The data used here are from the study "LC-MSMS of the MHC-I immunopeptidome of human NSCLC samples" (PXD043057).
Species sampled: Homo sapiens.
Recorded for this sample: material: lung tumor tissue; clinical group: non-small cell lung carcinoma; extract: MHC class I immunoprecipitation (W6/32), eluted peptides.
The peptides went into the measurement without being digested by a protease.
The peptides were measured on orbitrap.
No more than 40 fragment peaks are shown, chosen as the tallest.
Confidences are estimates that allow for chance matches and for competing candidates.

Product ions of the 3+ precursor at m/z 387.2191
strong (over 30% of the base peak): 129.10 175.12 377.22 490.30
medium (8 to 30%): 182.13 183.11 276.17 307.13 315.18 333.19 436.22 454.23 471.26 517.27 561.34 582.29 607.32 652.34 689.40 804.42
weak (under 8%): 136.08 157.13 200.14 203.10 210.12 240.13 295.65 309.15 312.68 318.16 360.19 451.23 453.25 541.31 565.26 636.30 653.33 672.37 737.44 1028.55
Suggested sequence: QVKDQAITTR
Estimated confidence: secure, 99%
Runners-up: none
Modified residues: none
Calculated monoisotopic mass: 1158.6357 Da
Mass error: -0.2 ppm
Bond coverage: 7 of 9
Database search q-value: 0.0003
Species: Homo sapiens
Order not shown by the fragments: Q1-K3
Peak annotations:
175.12	y1
200.14	a2
203.10	int. TT
210.12	b2-18
276.17	y2
360.19	y3-17
377.22	y3
453.25	b4-18
454.23	b4-17
471.26	b4
490.30	y4
561.34	y5
582.29	b5-17
652.34	b6-18
653.33	b6-17
672.37	y6-17
689.40	y6
804.42	y7